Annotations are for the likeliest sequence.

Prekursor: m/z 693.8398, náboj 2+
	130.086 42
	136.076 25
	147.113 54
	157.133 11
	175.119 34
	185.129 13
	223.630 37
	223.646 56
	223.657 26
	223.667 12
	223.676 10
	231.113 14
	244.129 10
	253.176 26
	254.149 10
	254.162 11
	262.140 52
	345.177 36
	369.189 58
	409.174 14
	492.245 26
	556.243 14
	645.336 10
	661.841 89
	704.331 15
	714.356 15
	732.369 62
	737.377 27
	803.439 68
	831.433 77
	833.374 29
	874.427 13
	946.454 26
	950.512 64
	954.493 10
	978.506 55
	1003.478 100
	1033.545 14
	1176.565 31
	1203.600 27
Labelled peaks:
y(1) +K	147.113
y(2) +D	262.140
y(3) +M(ox)	409.174
y(4) +F	556.243
b(2) +RP	254.162
b(3) +D	369.189
b(5) +YI	645.336
b(6) +S	732.369
b(7) +V	831.433
b(8) +F	978.506
y(1)-NH3	130.086
y(2)-H2O	244.129
y(3)-CH4SO	345.177
y(4)-CH4SO	492.245
y(8)-CH4SO	954.493
b(6)-H2O	714.356
b(10)-CH4SO	1176.565
a(7)	803.439
a(8)	950.512
precursor-CH4SO^2+	661.841
imm. Y	136.076
Sequence: RPDYISVFM(ox)DK [0.99]
Elemental formula: C62H95N15O19S
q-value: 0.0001
Protein: Superoxide dismutase (KK1_023133, A0A151T157)
Species: Cajanus cajan
Order taken from the database: R1-P2, Y4-I5

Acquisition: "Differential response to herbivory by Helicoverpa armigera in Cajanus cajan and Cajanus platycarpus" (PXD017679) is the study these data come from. Sample from Cajanus cajan. Leaf protein extraction, FASP digestion with trypsin, C18 stage-tip cleanup, LC-MS/MS on Q Exactive HF. The sample: material: leaf. Proteolytic enzyme: trypsin. Spectra were acquired on Q Exactive HF.